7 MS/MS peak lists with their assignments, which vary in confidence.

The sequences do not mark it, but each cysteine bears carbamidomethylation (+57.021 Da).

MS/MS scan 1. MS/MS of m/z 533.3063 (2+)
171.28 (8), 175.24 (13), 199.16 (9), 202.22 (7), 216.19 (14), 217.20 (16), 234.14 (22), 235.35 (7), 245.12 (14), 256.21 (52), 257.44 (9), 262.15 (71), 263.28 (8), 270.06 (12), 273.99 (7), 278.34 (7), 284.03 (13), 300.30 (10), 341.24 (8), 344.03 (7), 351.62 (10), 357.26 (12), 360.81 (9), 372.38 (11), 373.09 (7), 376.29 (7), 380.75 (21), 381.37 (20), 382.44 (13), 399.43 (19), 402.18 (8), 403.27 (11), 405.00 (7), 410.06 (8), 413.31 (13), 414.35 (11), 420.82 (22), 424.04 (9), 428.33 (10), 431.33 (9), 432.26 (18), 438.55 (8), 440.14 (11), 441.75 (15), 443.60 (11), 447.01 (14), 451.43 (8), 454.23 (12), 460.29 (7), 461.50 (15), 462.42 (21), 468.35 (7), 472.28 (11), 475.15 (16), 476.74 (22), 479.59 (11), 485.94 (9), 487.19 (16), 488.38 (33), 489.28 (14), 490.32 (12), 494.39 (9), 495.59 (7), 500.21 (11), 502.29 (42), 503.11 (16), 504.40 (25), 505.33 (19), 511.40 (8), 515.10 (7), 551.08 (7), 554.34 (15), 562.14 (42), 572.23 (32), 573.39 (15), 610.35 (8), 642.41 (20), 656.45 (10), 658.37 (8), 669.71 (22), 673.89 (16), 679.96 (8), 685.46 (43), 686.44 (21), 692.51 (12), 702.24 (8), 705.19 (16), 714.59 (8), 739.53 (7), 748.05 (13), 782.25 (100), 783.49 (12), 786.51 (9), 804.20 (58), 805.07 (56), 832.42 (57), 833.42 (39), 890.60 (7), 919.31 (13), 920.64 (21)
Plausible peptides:
- RISNTLFSK (confidence 95%)
Mods: none
Matched peaks: 234.14 [y2 +SK]; 381.37 [y3 +F]; 494.39 [y4 +L]; 270.06 [b2 +RI]; 357.26 [b3 +S]; 572.23 [b5 +NT]; 685.46 [b6 +L]; 832.42 [b7 +F]; 454.23 [b4-NH3]; 554.34 [b5-H2O]; 573.39 [b5 isotope]; 686.44 [b6 isotope]; 833.42 [b7 isotope]

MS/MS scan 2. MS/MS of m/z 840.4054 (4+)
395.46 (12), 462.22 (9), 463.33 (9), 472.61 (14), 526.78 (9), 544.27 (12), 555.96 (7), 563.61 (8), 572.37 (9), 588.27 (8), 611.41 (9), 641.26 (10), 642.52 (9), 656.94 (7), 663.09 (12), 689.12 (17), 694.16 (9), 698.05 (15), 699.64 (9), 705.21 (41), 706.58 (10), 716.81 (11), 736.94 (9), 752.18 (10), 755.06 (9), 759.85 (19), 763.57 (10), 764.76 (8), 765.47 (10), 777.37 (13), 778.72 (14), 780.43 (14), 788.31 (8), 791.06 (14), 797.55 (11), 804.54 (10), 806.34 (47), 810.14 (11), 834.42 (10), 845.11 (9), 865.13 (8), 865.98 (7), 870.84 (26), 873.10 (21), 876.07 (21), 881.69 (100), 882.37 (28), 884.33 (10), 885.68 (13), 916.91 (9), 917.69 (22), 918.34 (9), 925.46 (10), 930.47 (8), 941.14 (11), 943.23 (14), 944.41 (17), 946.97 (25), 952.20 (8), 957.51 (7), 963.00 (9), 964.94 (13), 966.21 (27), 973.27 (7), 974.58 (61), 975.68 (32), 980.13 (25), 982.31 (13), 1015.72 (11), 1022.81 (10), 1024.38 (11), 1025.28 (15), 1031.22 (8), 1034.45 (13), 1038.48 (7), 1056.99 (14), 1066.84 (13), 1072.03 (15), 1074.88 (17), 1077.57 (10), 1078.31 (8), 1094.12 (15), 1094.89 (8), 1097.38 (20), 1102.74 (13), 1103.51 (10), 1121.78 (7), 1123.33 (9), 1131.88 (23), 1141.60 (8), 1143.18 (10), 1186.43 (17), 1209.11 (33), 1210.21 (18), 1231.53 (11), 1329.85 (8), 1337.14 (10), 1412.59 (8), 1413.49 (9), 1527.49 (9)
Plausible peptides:
- KSTSTNDFSENSLDAPHDQEVIHTSNPFLK (confidence 99%)
Mods: none
Matched peaks: 705.21 [y6]; 806.34 [y7 +T]; 943.23 [y8 +H]; 1412.59 [y12]; 881.69 [y15++ +PHD]; 974.58 [y17++ +DA]; 1031.22 [y18++ +L]; 952.20 [y25+++]; 1097.38 [b10]; 1102.74 [b20++]; 788.31 [y7-H2O]; 925.46 [y8-H2O]; 916.91 [y16++ or b17++]; 1413.49 [y12 isotope]

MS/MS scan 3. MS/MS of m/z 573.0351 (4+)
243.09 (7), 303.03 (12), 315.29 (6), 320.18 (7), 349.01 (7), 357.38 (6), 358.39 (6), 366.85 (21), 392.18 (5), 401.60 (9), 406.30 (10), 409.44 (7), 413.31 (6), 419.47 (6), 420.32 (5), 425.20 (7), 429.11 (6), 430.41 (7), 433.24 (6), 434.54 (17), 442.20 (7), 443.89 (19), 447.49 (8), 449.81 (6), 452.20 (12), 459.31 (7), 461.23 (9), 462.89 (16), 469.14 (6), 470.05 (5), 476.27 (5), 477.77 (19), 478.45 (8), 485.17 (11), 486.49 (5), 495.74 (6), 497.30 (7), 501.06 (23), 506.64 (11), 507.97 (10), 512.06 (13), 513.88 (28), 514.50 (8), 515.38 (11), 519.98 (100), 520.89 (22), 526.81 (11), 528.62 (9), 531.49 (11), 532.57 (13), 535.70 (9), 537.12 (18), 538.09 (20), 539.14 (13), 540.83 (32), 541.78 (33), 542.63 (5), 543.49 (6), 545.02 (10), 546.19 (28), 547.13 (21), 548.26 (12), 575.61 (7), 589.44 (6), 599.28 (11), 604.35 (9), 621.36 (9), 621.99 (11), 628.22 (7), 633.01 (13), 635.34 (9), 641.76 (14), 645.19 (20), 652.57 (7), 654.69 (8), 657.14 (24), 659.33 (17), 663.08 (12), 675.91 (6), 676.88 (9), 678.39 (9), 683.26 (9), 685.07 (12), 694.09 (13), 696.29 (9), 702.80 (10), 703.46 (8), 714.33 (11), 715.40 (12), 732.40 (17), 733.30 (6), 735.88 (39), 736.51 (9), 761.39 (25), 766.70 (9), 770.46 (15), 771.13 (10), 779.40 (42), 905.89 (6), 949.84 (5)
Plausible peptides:
- KRPTSPSISGSGSGGNSPSSSAGAR (confidence 99%)
Mods: none
Matched peaks: 303.03 [y3 +GAR]; 461.23 [y5 +SA]; 635.34 [y7 +SS]; 732.40 [y8 +P]; 621.99 [b13++]; 735.88 [b16++ +GGN]; 779.40 [b17++ +S]; 519.98 [b17+++]; 733.30 [y8 isotope]

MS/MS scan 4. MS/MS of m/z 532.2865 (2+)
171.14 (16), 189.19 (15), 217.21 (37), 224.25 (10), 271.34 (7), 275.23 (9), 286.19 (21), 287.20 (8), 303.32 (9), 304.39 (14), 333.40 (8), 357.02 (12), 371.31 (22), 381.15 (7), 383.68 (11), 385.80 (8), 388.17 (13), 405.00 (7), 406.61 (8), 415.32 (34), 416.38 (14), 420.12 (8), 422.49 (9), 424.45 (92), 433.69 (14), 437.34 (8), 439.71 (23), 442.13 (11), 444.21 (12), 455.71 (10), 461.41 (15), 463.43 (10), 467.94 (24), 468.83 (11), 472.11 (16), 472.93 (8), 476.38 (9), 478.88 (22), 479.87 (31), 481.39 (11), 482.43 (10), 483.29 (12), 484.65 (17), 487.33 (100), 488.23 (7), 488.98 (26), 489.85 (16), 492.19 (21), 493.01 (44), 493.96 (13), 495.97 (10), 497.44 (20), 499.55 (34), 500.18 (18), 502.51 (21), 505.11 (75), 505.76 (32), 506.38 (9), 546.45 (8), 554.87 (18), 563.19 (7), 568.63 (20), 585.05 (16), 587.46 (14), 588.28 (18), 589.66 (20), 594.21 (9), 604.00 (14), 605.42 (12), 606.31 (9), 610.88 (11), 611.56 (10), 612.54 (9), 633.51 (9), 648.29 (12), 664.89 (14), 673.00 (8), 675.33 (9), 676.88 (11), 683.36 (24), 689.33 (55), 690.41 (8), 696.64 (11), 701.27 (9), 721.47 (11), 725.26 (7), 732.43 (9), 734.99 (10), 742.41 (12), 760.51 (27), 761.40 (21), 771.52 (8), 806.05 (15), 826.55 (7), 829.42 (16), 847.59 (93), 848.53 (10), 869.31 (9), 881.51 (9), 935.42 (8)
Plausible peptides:
- SESATAEIKK (confidence 99%)
Mods: none
Matched peaks: 275.23 [y2 +KK]; 388.17 [y3 +I]; 588.28 [y5 +AE]; 689.33 [y6 +T]; 760.51 [y7 +A]; 847.59 [y8 +S]; 424.45 [y8++]; 217.21 [b2 +SE]; 476.38 [b5 +SAT]; 286.19 [b3-H2O]; 771.52 [b8-H2O]; 189.19 [a2]; 690.41 [y6 isotope]; 848.53 [y8 isotope]

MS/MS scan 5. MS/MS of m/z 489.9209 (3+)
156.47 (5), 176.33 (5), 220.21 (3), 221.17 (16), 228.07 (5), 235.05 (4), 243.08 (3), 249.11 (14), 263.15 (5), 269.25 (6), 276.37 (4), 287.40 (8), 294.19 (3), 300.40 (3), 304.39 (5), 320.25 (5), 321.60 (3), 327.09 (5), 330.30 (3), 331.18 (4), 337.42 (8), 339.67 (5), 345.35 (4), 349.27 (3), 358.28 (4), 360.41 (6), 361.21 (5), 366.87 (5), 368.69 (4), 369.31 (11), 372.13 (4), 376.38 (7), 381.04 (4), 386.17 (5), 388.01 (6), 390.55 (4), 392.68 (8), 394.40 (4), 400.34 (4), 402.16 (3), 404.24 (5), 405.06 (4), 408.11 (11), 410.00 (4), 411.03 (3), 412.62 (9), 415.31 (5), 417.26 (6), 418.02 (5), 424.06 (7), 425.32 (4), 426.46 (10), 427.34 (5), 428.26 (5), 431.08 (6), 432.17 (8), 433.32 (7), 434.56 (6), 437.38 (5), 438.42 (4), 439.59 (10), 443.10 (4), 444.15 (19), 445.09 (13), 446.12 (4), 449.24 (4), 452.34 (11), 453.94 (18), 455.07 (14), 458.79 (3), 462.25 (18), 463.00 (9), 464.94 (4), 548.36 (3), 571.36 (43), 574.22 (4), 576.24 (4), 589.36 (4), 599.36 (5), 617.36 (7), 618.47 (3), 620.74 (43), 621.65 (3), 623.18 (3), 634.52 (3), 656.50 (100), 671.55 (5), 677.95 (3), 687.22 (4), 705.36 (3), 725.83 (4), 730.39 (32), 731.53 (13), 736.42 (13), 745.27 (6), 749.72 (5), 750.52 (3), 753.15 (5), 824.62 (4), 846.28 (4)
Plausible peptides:
- GVAVYLEPHPEEK (confidence 98%)
Mods: none
Matched peaks: 736.42 [y6]; 571.36 [y9++ +YLE]; 620.74 [y10++ +V]; 656.50 [y11++ +A]; 228.07 [b3 +GVA]; 462.25 [a5]

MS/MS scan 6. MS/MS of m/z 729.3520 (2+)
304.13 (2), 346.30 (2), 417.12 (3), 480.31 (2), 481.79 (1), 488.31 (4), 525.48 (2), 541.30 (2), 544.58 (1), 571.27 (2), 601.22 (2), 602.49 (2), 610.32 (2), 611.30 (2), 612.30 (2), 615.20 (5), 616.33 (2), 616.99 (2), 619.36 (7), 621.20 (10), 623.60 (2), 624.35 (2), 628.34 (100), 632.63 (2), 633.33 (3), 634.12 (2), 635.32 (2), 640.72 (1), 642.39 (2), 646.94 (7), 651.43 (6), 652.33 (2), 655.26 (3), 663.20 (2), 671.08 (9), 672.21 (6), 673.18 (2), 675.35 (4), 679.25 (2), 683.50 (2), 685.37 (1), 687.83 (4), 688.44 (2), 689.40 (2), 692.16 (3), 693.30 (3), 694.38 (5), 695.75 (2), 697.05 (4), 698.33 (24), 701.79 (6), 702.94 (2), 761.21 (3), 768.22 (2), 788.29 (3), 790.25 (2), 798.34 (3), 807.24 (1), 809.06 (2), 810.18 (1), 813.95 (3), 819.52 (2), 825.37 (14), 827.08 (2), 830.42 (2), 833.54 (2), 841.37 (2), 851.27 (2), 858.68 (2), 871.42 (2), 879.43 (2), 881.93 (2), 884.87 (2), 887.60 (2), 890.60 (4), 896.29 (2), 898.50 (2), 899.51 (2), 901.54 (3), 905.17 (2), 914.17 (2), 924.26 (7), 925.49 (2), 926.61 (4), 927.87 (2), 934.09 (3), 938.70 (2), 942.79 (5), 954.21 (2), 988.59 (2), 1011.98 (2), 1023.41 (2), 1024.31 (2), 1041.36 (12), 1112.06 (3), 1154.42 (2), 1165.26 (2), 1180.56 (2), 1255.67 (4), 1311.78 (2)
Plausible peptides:
- SSELDQFYAAAQK (confidence 90%)
Mods: none
Matched peaks: 488.31 [y5]; 798.34 [y7 +FY]; 304.13 [b3 +SSE]; 1041.36 [y9 or b9]

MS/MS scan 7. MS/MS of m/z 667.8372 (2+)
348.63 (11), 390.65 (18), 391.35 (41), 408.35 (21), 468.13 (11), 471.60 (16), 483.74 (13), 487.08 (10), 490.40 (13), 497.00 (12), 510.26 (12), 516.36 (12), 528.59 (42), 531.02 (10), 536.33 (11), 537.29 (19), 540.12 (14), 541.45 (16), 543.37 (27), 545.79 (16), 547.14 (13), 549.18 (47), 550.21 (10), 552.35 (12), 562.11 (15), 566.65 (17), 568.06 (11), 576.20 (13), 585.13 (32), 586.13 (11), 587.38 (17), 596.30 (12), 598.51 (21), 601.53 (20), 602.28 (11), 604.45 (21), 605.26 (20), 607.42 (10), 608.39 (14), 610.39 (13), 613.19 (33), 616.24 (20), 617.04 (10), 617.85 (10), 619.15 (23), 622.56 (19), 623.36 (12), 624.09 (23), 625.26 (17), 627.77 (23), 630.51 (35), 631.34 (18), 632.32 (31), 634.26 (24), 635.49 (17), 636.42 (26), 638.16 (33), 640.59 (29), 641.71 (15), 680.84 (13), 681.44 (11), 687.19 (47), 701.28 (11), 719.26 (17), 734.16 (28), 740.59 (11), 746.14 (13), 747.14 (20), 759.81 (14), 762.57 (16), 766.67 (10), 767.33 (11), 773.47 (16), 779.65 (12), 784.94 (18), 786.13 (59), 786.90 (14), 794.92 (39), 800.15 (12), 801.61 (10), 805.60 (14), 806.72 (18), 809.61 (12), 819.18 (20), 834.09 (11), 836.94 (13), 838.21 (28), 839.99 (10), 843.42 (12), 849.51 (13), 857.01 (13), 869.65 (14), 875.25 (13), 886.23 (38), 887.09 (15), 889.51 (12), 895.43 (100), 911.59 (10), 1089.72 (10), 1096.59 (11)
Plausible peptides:
- LIM(+15.99)ELAVNSQSN (confidence 80%)
Matched peaks: 549.18 [y5]; 719.26 [y7 +AV]; 616.24 [b5]; 687.19 [b6 +A]; 786.13 [b7 +V]; 550.21 [y5 isotope]; 617.04 [b5 isotope]

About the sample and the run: Sample source (organism): Saccharomyces cerevisiae. Peptides were produced with trypsin as the protease. Fragment masses are of low resolution, good to about 0.5 m/z.